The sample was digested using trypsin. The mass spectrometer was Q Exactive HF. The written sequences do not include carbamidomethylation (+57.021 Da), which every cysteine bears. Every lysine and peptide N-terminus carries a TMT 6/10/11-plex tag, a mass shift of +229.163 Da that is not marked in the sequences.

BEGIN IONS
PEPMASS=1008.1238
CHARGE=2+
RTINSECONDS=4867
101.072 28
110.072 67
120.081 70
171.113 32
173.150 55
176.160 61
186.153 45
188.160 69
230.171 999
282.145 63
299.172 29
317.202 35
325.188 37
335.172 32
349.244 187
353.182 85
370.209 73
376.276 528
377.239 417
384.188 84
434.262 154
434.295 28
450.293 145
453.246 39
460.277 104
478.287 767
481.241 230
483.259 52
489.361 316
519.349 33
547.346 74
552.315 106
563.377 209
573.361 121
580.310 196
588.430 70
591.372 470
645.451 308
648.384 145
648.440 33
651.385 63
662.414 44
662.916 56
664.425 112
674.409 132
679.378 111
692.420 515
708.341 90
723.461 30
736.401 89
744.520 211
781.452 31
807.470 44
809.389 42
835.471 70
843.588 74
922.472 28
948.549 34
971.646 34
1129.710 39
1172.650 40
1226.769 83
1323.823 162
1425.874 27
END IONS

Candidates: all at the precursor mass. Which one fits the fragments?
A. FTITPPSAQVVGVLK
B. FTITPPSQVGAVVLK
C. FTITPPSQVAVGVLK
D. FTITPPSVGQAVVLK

A - FTITPPSAQVVGVLK. The b and y ions that match come to 16 for A, 11 for B, 13 for C and 11 for D.

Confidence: 0.99
Ions assigned:
101.072 imm(Q)
120.081 imm(F)
230.171 cleaved tag
282.145 internal PPS
299.172 internal AQV
349.244 a1
353.182 internal PPSA
376.276 y1
377.239 b1
384.188 internal PSAQ
450.293 a2
460.277 b2-H2O
478.287 b2
481.241 internal PPSAQ
483.259 internal PSAQV
489.361 y2
563.377 a3
573.361 b3-H2O
580.310 internal PPSAQV
588.430 y3
591.372 b3
645.451 y4
662.414 y11++
662.916 y11++ 13C
664.425 a4
674.409 b4-H2O
692.420 b4
744.520 y5
843.588 y6
971.646 y7
1129.710 y9
1172.650 b9
1226.769 y10
1323.823 y11